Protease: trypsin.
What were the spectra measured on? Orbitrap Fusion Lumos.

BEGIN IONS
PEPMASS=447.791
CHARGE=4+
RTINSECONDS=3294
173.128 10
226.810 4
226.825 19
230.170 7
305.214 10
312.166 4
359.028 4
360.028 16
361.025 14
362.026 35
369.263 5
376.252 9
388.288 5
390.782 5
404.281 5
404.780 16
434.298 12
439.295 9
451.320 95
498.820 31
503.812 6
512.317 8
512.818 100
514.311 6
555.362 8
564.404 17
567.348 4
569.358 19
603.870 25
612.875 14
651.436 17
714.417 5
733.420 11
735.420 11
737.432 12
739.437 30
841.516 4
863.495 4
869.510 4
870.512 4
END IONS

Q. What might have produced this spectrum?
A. (tmtpro)-K(tmtpro)ASEISIK(tmtpro)
ID confidence: 0.99
Could also be: none

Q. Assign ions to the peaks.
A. 451.320 is y1; 564.404 is y2; 651.436 is y3; 369.263 is b1^2; 404.780 is b2^2; 512.818 is b4^2; 569.358 is b5^2; 612.875 is b6^2; 434.298 is y1-17; 439.295 is b3-18^2; 503.812 is b4-18^2; 603.870 is b6-18^2; 305.214 is tag ion

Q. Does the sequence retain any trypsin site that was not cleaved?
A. Missed sites: 1, after K1.

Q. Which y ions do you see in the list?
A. y1, y2 and y3.

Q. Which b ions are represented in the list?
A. b1, b2, b4, b5 and b6.